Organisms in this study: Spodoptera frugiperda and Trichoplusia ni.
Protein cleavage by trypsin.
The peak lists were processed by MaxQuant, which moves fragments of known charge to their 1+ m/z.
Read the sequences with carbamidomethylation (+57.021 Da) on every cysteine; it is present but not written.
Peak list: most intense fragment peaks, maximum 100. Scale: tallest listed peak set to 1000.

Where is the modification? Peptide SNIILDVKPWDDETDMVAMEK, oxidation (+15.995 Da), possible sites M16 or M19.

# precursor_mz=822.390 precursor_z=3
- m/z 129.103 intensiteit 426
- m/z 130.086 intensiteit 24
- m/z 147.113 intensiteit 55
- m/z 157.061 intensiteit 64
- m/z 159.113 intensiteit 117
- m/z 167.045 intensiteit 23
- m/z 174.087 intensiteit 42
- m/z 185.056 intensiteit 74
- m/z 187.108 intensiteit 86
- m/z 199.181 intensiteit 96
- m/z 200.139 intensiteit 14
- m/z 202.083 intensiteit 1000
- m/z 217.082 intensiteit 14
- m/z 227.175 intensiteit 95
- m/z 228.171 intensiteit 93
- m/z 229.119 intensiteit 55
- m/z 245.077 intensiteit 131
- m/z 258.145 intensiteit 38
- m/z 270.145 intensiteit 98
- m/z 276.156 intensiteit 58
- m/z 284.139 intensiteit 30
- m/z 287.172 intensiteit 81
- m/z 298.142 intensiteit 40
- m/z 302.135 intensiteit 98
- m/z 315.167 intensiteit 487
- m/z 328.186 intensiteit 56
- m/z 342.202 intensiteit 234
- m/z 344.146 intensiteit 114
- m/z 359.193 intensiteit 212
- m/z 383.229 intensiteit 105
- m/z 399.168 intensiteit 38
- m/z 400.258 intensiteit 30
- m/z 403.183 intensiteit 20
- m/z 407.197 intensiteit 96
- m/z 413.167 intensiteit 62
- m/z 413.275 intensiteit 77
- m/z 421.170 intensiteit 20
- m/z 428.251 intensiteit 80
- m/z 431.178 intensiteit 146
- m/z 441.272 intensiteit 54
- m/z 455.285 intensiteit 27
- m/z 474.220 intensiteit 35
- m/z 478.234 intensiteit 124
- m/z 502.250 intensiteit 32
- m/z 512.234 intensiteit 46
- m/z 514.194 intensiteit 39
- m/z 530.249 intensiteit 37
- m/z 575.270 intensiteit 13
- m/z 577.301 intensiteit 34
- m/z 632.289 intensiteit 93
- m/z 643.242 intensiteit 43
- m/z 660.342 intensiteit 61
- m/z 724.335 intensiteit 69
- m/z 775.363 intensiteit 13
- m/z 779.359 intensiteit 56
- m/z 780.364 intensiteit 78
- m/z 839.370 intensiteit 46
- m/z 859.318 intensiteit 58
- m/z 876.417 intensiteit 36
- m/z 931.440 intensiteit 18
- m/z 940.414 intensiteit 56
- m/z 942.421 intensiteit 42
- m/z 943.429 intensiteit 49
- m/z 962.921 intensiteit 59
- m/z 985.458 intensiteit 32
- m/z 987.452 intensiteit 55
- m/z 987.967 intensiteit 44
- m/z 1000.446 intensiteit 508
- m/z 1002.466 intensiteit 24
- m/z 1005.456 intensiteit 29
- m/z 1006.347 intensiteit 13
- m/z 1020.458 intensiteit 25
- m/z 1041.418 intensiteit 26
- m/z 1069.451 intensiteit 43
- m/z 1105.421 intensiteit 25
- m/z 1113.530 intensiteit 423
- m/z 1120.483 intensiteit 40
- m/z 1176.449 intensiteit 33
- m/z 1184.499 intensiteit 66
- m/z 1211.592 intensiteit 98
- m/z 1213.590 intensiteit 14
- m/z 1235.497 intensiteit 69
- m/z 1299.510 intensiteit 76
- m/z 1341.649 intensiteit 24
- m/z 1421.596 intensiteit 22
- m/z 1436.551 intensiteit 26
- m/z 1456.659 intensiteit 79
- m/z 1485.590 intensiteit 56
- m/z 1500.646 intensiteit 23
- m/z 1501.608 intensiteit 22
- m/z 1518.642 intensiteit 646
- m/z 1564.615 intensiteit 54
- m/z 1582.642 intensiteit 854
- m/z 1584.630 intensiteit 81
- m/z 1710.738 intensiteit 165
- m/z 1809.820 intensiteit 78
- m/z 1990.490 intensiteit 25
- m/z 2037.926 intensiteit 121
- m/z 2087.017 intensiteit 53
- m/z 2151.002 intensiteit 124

The site turns out to be M16: SNIILDVKPWDDETDM(+15.99)VAMEK. Putting the modification on M16 matches y3 at 407.197, y4 at 478.234 and y5 at 577.301; putting it on M19 does not.

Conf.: high, 99%
Ion assignments: 129.103 -> y1-H2O | 130.086 -> y1-NH3 | 147.113 -> y1 | 174.087 -> a2 | 185.056 -> b2-NH3 | 199.181 -> II-CO internal | 202.083 -> b2 | 217.082 -> TD internal | 227.175 -> II internal | 228.171 -> VK internal | 229.119 -> LD internal | 245.077 -> DE internal | 258.145 -> y2-H2O | 276.156 -> y2 | 284.139 -> PW internal | 287.172 -> a3 | 298.142 -> b3-NH3 | 315.167 -> b3 | 328.186 -> LDV internal | 342.202 -> ILD internal | 399.168 -> PWD internal | 400.258 -> a4 | 407.197 -> y3 | 428.251 -> b4 | 441.272 -> ILDV internal | 455.285 -> IILD internal | 478.234 -> y4 | 514.194 -> PWDD internal | 577.301 -> y5 | 660.342 -> y6-CH4SO | 724.335 -> y6 | 775.363 -> y7-CH4SO | 839.370 -> y7 | 876.417 -> y8-CH4SO | 940.414 -> y8 | 962.921 -> y16(2+) | 985.458 -> b17-H2O(2+) | 1005.456 -> y9-CH4SO | 1069.451 -> y9 | 1120.483 -> y10-CH4SO | 1299.510 -> y11 | 1421.596 -> y12-CH4SO | 1485.590 -> y12 | 1518.642 -> y13-CH4SO | 1582.642 -> y13 | 1710.738 -> y14 | 1809.820 -> y15 | 2037.926 -> y17 | 2087.017 -> y18-CH4SO | 2151.002 -> y18